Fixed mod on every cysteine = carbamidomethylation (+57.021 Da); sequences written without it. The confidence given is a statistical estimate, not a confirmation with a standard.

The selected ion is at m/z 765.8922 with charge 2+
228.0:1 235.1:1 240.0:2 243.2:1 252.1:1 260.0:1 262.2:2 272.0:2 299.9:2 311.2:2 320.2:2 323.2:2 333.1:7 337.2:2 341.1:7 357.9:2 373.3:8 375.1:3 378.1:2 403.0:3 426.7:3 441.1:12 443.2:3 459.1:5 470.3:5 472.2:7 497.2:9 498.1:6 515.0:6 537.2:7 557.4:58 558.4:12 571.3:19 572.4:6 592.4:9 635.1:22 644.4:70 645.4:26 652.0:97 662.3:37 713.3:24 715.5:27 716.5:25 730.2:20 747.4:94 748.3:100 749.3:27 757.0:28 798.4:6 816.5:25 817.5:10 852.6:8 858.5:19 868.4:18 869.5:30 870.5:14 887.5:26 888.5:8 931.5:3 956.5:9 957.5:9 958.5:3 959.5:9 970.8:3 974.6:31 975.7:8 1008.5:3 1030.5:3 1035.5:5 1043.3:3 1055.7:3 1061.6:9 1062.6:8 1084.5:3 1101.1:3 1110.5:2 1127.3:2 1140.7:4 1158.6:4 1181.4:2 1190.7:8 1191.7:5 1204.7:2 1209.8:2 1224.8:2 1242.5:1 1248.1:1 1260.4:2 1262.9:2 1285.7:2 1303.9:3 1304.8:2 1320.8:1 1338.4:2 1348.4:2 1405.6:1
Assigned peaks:
373.3  y3 +PTR
974.6  y10
1061.6  y11 +S
1190.7  y12 +E
470.3  b4
1158.6  b12
443.2  y4-NH3
869.5  b9-H2O
1140.7  b12-H2O
557.4  y5 or b5
644.4  y6 or b6
715.5  y7 or b7
816.5  y8 or b8
887.5  y9 or b9
956.5  b10-H2O or y10-H2O
957.5  b10-NH3 or y10-NH3
757.0  parent-H2O^2+
975.7  y10 M+1
1191.7  y12 M+1
Best match: NLLESSATASPSPTR 0.99
Molecular formula: C63H107N19O25; Explained intensity: 32%; Bond coverage: 4 of 14; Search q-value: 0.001; From protein: SNF1 protein kinase subunit beta-1 (SIP1, P32578); Position in protein: 189-203

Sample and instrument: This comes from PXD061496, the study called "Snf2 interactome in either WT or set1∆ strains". The biological material was derived from Saccharomyces cerevisiae. Experimental condition: material: Snf2-GFP affinity purification; extract: GFP nanobody pull-down, in-gel trypsin digest. Digested with trypsin. The measurements were made on Orbitrap Fusion. Fragments were measured at unit resolution, so match them within 0.5 m/z.